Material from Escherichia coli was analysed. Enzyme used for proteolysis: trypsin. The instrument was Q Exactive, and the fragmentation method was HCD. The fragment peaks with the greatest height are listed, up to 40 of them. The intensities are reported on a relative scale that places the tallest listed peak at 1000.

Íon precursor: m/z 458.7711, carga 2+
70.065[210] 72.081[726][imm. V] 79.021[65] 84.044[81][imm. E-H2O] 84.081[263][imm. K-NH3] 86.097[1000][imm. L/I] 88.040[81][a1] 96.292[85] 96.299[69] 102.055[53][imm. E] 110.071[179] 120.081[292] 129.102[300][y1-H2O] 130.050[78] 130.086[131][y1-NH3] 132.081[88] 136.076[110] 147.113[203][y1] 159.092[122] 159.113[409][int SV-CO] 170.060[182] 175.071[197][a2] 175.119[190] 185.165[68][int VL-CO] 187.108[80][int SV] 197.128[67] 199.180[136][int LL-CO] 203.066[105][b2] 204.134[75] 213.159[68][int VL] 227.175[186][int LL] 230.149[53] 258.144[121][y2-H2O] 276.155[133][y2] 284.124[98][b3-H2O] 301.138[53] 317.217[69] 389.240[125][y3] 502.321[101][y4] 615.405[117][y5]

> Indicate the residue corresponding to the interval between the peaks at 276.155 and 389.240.
The gap is 113.085, which matches leucine or isoleucine (L/I), residue mass 113.084.

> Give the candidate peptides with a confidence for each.
DSVLLLEK (near certain, 99%)

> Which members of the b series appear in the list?
b2.

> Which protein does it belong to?
Uncharacterized protein YkgE (ykgE, P77252), residues 21 to 28.

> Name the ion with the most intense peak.
Ion imm. L/I is the peak at m/z 86.097: the immonium ion of leucine or isoleucine.